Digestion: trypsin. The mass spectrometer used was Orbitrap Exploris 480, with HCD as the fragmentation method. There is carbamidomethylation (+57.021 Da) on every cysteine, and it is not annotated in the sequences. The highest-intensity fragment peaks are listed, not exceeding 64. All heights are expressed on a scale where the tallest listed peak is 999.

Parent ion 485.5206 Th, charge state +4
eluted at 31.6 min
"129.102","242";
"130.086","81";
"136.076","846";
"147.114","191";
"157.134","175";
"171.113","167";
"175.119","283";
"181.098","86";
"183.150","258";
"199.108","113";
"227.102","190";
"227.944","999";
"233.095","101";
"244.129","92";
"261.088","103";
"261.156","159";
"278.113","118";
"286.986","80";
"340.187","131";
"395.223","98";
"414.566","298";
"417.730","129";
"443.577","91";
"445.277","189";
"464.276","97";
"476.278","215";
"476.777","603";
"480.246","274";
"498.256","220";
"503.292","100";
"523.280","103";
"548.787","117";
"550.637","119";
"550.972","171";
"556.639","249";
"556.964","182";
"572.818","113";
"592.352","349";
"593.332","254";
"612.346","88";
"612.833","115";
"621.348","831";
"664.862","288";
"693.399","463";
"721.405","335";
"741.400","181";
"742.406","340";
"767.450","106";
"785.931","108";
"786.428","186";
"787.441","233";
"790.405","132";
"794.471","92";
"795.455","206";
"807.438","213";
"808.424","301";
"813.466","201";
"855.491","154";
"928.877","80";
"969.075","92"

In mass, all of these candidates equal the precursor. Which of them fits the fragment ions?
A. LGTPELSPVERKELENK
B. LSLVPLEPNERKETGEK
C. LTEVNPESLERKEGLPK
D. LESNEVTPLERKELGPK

Chosen: A (LGTPELSPVERKELENK). A count of matched b and y ions gives 13 for A, 1 for B, 1 for C and 1 for D.

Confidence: 99%
Annotated peaks:
147.114,y1+
261.156,y2+
523.280,y8++
572.818,y9++
621.348,y10++
414.566,y10+++
664.862,y11++
443.577,y11+++
721.405,y12++
785.931,y13++
556.639,y14+++
417.730,y14++++
171.113,b2+
498.256,b5+
129.102,y1-H2O+
130.086,y1-NH3+
244.129,y2-NH3+
742.406,y6-H2O+
612.346,y10-H2O++
612.833,y10-NH3++
480.246,b5-H2O+
593.332,b6-H2O+
340.187,internal-PEL
786.428,y13++ 13C